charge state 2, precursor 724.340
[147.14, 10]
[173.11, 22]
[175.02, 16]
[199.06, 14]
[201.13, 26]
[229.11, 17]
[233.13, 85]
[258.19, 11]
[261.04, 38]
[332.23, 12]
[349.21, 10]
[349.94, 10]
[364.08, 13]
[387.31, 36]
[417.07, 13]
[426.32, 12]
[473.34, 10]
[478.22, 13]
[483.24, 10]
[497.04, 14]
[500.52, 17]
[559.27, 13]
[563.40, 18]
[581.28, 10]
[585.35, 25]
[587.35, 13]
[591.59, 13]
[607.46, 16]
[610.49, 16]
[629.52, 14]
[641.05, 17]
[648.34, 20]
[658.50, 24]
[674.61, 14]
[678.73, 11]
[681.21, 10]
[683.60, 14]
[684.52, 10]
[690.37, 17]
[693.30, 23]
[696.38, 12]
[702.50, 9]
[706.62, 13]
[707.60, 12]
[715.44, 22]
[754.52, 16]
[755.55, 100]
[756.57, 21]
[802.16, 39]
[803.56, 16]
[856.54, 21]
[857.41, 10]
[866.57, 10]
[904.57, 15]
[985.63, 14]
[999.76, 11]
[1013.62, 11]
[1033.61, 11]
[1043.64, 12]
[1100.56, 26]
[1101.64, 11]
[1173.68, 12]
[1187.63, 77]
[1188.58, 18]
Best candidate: M(ox)LSDETPASLPDR
Confidence in the match: 0.99
Chemical formula: C59H98N16O24S | Theoretical neutral mass: 1446.6661 Da | Explained intensity: 48% | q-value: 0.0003 | From protein: Cobaltochelatase subunit CobS (cobS, A0A1S1NV46) | Protein's organism: Methylorubrum extorquens | Neutral mass: 1446.665 Da
Assigned peaks:
175.02  y1 +R
387.31  y3 +PD
500.52  y4 +L
587.35  y5 +S
658.50  y6 +A
755.55  y7 +P
856.54  y8 +T
985.63  y9 +E
1100.56  y10 +D
1187.63  y11 +S
261.04  b2 +M(ox)L
693.30  b6
483.24  y4-NH3
1043.64  b10-H2O
233.13  a2
715.44  precursor-H2O++
756.57  y7 13C
857.41  y8 13C
1101.64  y10 13C
1188.58  y11 13C

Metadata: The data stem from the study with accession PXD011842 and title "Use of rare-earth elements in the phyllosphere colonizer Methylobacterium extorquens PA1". organism=Methylorubrum extorquens PA1. Sample conditions: strain: PA1; material: bacterial cells. The peptides result from digestion with trypsin. The fragmentation method was HCD, and the measurements were made on Orbitrap Fusion. The fragment scans are low resolution (about ±0.5 m/z).